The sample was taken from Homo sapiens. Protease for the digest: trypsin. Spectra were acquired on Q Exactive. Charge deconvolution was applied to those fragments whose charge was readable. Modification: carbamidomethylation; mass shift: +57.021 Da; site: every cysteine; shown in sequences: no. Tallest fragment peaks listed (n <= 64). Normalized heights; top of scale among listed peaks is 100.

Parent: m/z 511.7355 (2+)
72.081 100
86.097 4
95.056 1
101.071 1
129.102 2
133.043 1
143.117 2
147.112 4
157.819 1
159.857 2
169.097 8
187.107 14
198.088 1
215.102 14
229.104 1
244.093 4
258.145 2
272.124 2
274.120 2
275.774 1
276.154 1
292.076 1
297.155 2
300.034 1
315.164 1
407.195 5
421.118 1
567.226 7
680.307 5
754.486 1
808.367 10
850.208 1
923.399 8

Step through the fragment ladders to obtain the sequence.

At charge 2+, a precursor m/z of 511.7355 gives a neutral mass of 1021.456 Da.

y ions, from the C-terminus, starting at water plus a proton (19.018):
y1 147.112: +128.094 = K
y2 276.154: +129.042 = E
y3 407.195: +131.041 = M
y4 567.226: +160.031 = C(+57.02)
y5 680.307: +113.081 = L/I
y? 808.367: +128.060 = perhaps Q, or A + G (order unknown)
y? 923.399: +115.032 = D
Difference between MH+ and the last y ion: 99.06 = V

Reading from the N-terminal end, the b series starts at a proton (1.007):
b2 215.102: +214.095 = perhaps D + V (order unknown)
b3 272.124: +57.022 = G

Between the cleavages of b 272.124 and y 680.307, by the precursor mass: 71.04 = A

The sequence assigned to this spectrum is VDGALCMEK, and its computed mass is 1021.457 Da. Caveat: nothing in these steps tells L from I.

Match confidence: almost certain
Peaks accounted for:
147.112 → y1
276.154 → y2
407.195 → y3
567.226 → y4
680.307 → y5
808.367 → y7
923.399 → y8
215.102 → b2
272.124 → b3
129.102 → y1-18
258.145 → y2-18
187.107 → a2
244.093 → DGA internal
274.120 → LC internal
292.076 → CM internal
421.118 → CME internal
72.081 → immonium V
86.097 → immonium L/I
133.043 → immonium C(cam)